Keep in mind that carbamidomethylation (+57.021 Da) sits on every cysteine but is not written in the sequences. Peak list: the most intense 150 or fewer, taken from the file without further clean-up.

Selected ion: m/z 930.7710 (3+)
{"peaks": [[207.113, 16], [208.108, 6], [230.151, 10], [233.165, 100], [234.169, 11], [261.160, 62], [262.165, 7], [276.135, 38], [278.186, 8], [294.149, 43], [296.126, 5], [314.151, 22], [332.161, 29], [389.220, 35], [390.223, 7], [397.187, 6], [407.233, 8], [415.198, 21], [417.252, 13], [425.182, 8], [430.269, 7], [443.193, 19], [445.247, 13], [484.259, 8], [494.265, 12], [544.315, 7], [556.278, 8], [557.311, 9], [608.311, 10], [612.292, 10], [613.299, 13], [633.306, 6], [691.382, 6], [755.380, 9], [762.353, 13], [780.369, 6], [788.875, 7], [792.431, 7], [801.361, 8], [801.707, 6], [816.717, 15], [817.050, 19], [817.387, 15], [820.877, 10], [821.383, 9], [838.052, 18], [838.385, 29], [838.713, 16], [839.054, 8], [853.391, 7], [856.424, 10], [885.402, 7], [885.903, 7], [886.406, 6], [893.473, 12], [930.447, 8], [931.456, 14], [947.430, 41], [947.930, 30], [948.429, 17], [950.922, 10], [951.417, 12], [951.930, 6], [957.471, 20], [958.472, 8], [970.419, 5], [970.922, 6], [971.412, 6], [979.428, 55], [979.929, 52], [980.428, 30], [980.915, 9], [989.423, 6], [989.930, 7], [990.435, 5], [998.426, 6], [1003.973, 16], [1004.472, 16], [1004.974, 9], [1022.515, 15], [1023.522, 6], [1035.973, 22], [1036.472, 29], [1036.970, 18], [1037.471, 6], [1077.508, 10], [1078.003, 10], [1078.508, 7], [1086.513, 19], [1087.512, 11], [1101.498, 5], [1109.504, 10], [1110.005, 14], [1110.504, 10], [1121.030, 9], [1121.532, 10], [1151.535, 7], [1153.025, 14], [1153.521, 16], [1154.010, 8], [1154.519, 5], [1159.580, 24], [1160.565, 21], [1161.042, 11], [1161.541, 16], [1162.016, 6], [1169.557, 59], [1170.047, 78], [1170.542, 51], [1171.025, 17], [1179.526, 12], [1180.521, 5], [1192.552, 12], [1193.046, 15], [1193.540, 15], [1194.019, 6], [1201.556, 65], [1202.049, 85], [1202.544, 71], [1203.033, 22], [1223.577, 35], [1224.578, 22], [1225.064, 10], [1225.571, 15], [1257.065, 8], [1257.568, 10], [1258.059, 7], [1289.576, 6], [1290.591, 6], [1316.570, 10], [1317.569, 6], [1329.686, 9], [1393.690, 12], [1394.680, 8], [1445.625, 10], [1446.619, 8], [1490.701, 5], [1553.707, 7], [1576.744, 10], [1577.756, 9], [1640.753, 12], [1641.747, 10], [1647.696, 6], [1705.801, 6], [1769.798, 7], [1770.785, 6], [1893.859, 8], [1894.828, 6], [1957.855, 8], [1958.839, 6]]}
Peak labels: 294.149 [y2 +M(+15.99)K] | 407.233 [y3 +I] | 494.265 [y4 +S] | 608.311 [y5 +N] | 755.380 [y6 +F] | 856.424 [y7 +T] | 957.471 [y8 +T] | 1086.513 [y9 +E] | 1223.577 [y10 +H] | 612.292 [y10 2+] | 1393.690 [y12 +GI] | 1553.707 [y13 +C] | 1640.753 [y14 +S] | 820.877 [y14 2+] | 1769.798 [y15 +E] | 885.402 [y15 2+] | 950.922 [y16 2+ +M] | 1957.855 [y17 +G] | 979.428 [y17 2+] | 1035.973 [y18 2+ +L] | 1109.504 [y19 2+ +F] | 1153.025 [y20 2+ +S] | 1201.556 [y21 2+ +P] | 261.160 [b2 +LF] | 389.220 [b3 +Q] | 1192.552 [b21 2+] | 230.151 [y2-CH4SO] | 430.269 [y4-CH4SO] | 544.315 [y5-CH4SO] | 691.382 [y6-CH4SO] | 792.431 [y7-CH4SO] | 893.473 [y8-CH4SO] | 1022.515 [y9-CH4SO] | 1159.580 [y10-CH4SO] | 1329.686 [y12-CH4SO] | 1576.744 [y14-CH4SO] | 788.875 [y14-CH4SO 2+] | 1705.801 [y15-CH4SO] | 1893.859 [y17-CH4SO] | 947.430 [y17-CH4SO 2+] | 970.419 [y17-H2O 2+] | 1003.973 [y18-CH4SO 2+] | 1077.508 [y19-CH4SO 2+] | 1121.030 [y20-CH4SO 2+] | 1169.557 [y21-CH4SO 2+] | 1257.065 [y22-NH3 2+] | 556.278 [b5-NH3] | 233.165 [a2] | 276.135 [internal FQ] | 314.151 [internal PSF-H2O] | 332.161 [internal PSF] | 445.247 [internal PSFL] | 633.306 [internal PSFLGM] | 234.169 [a2 isotope] | 262.165 [b2 isotope] | 390.223 [b3 isotope] | 821.383 [y14 2+ isotope] | 885.903 [y15 2+ isotope] | 886.406 [y15 2+ 2nd isotope] | 947.930 [y17-CH4SO 2+ isotope] | 948.429 [y17-CH4SO 2+ 2nd isotope] | 951.417 [y16 2+ isotope] | 958.472 [y8 isotope] | 970.922 [y17-H2O 2+ isotope] | 979.929 [y17 2+ isotope] | 980.428 [y17 2+ 2nd isotope] | 1004.472 [y18-CH4SO 2+ isotope] | 1004.974 [y18-CH4SO 2+ 2nd isotope] | 1023.522 [y9-CH4SO isotope] | 1036.472 [y18 2+ isotope] | 1036.970 [y18 2+ 2nd isotope] | 1037.471 [y18 2+ 3rd isotope] | 1078.003 [y19-CH4SO 2+ isotope] | 1078.508 [y19-CH4SO 2+ 2nd isotope] | 1087.512 [y9 isotope] | 1110.005 [y19 2+ isotope] | 1110.504 [y19 2+ 2nd isotope] | 1121.532 [y20-CH4SO 2+ isotope] | 1153.521 [y20 2+ isotope] | 1193.046 [b21 2+ isotope] | 1193.540 [b21 2+ 2nd isotope] | 1202.049 [y21 2+ isotope] | 1202.544 [y21 2+ 2nd isotope] | 1224.578 [y10 isotope] | 1225.571 [y10 2nd isotope] | 1257.568 [y22-NH3 2+ isotope] | 1258.059 [y22-NH3 2+ 2nd isotope] | 1577.756 [y14-CH4SO isotope] | 1641.747 [y14 isotope]
Best hit: LFQPSFLGMESCGIHETTFNSIM(+15.99)K (confidence 99%)
Modifications: oxidation on M23
Formula: C123H188N30O38S3
Backbone bonds with an ion: 20 of 23
Observed mass: 2789.291 Da
Order not shown by the fragments: L1-F2, G13-I14, M23-K24

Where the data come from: Taxonomy: Homo sapiens. Recorded for this sample: time: 7 h; method: label-free. Digested with trypsin. For these spectra the fragmentation method was HCD.